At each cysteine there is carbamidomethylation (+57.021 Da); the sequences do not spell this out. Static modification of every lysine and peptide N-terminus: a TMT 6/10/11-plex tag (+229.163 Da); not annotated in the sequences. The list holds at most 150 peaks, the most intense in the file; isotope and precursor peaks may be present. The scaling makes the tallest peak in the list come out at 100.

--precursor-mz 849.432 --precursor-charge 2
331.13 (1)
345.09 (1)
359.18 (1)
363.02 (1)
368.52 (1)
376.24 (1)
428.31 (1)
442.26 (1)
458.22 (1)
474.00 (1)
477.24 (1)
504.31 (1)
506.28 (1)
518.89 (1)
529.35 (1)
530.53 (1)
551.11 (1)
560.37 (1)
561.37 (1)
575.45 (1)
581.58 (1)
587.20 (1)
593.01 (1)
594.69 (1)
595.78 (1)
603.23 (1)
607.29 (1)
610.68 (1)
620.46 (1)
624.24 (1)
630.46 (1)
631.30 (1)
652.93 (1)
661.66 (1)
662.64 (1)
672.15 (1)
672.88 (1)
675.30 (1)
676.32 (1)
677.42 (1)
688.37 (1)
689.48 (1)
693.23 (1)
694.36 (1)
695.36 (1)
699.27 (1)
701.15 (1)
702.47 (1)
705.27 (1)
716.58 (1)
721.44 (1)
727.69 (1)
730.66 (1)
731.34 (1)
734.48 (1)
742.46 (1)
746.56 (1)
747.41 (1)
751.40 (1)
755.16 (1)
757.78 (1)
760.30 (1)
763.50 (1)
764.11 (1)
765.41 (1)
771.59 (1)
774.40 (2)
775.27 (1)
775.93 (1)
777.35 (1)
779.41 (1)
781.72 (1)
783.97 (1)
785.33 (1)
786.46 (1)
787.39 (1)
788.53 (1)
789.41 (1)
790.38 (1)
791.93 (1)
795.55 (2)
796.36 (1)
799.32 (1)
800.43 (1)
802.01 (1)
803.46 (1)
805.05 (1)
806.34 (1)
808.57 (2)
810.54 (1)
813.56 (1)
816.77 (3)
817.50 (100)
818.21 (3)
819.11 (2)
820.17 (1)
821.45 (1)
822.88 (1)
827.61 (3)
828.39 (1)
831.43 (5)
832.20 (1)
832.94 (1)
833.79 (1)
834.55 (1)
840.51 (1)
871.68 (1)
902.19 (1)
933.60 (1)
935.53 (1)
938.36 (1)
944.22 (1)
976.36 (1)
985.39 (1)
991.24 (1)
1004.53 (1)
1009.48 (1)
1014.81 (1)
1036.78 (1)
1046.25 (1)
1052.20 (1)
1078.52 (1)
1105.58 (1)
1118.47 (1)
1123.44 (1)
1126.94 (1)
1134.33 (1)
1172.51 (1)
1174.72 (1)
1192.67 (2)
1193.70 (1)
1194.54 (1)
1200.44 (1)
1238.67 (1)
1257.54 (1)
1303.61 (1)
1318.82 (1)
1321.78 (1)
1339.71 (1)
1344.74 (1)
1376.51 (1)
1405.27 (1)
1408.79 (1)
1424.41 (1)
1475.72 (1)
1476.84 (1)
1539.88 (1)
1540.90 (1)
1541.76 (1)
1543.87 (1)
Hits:
#1 M(+15.99)ESTAGITTTTSPR (prob. 0.60)
Observed mass: 1696.849 Da

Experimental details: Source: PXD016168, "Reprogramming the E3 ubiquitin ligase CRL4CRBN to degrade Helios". Sample source (organism): Homo sapiens. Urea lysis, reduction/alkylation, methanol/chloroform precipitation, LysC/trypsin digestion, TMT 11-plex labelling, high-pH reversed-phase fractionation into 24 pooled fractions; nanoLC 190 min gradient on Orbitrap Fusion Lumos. Conditions of this sample: run type: fraction series; strain: Jurkat; material: cells; health: T-cell acute lymphoblastic leukemia cell line; time: 4 hours; tmt channels: vehicle (DMSO) x3, ALV1 1 µM, ALV2 1 µM; fraction: 14. Enzyme: trypsin. Run on Orbitrap Fusion Lumos, fragmented with CID. Fragment m/z values are accurate only to about 0.5.